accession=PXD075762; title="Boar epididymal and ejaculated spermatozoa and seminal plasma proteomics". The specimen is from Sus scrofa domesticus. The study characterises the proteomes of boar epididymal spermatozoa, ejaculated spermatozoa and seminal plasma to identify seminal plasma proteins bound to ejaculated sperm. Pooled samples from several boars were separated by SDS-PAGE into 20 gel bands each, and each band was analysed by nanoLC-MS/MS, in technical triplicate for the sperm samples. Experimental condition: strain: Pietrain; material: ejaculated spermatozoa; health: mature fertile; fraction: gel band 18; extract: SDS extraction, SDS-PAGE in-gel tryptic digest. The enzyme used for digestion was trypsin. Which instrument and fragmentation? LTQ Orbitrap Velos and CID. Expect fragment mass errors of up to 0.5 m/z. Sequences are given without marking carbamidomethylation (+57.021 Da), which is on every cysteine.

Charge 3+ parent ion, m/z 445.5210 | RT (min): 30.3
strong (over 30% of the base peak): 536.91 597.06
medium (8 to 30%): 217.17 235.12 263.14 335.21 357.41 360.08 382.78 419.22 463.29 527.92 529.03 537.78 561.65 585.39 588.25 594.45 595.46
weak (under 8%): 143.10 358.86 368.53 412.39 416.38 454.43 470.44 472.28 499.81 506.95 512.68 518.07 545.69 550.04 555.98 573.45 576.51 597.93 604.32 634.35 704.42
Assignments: 335.21 is y_2 +CR, 472.28 is y_3 +H, 463.29 is y_7²⁺, 536.91 is y_8²⁺ +F, 594.45 is y_9²⁺ +D, 263.14 is b_2 +FD, 604.32 is b_5 +FGH, 585.39 is y_9-H2O²⁺, 235.12 is a_2
Best hit: FDFGHW[Oxidation]GHCR (60%) / FDFGH[Oxidation]WGHCR (15%)
The site of the modification is ambiguous.
Observed mass: 1333.541 Da